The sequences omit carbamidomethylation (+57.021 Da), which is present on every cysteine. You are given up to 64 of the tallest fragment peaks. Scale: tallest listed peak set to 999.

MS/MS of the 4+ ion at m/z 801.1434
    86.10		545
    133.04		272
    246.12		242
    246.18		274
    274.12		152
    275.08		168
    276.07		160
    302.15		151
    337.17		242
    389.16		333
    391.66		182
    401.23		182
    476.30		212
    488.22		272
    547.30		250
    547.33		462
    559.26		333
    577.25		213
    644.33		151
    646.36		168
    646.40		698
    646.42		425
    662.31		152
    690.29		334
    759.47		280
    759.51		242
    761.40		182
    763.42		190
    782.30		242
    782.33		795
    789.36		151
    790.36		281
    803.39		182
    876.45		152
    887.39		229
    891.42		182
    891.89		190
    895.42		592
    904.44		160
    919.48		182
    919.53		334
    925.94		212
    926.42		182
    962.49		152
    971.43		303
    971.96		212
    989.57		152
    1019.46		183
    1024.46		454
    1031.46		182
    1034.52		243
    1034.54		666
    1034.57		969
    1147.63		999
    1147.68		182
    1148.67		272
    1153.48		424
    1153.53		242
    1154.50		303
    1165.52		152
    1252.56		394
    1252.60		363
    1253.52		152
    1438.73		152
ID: AQHSENDLEEVGKTENCIIDCLVAMVVK - 90%
Modified residues: only the fixed ones; Formula: C133H221N37O48S3; Theoretical neutral mass: 3200.5152 Da; Cleavages seen: 13 of 27; Organism: Homo sapiens
Fragment annotation: 86.10 [imm(L/I)], 133.04 [imm(C(cam))], 246.18 [y2], 302.15 [int. VAM], 337.17 [b3], 391.66 [b7^2], 401.23 [int. VAMV], 488.22 [int. DCLV], 547.33 [y5], 577.25 [b10^2], 646.40 [y6], 759.47 [y7], 782.30 [b7], 891.42 [b16^2], 971.43 [b17^2], 1019.46 [b18-17^2], 1024.46 [b9], 1034.54 [y9], 1147.63 [y10], 1153.48 [b10], 1252.56 [b11]

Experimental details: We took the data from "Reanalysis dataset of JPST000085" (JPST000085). The origin of the sample is Homo sapiens. Deep single-shot proteome profiling of a human induced pluripotent stem cell line using a two-meter monolithic silica C18 capillary column without prefractionation. There are no experimental groups; runs appear to be repeated analyses of three samples. Recorded for this sample: strain: 585A1 induced pluripotent stem cell line; material: cells. Digestion enzyme: trypsin. The experiment used TripleTOF 5600 as its mass spectrometer.